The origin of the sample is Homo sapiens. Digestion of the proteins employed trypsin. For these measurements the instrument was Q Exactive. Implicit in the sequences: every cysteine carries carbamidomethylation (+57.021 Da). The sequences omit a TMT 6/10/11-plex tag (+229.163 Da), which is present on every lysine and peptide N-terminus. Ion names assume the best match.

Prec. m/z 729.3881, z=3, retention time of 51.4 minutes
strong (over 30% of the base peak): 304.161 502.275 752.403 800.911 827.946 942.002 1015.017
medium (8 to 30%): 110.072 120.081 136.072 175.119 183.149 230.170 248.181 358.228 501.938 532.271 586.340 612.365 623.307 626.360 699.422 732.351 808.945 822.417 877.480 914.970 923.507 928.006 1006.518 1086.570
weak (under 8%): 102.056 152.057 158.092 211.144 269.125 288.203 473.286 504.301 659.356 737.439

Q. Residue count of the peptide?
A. Length: 16 residues.

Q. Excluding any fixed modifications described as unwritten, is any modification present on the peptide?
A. No, none to report.

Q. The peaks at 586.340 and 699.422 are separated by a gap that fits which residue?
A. Subtraction gives 113.082, which matches the residue mass of leucine or isoleucine (L/I) (113.084).

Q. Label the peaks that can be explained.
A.
m/z 942.002: b14^2+
m/z 304.161: y2
m/z 800.911: y13^2+
m/z 827.946: b12^2+
m/z 586.340: b3
m/z 175.119: y1
m/z 230.170: whole tag
m/z 1006.518: b15^2+
m/z 623.307: y10^2+
m/z 699.422: b4
m/z 877.480: b13^2+
m/z 914.970: y15^2+
m/z 732.351: y6
m/z 532.271: y4
m/z 358.228: b1
m/z 102.056: E immonium
m/z 158.092: y1-17

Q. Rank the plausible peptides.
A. QLDLLELERDAEVEER [near certain]

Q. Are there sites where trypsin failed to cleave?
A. 1 missed: after R9.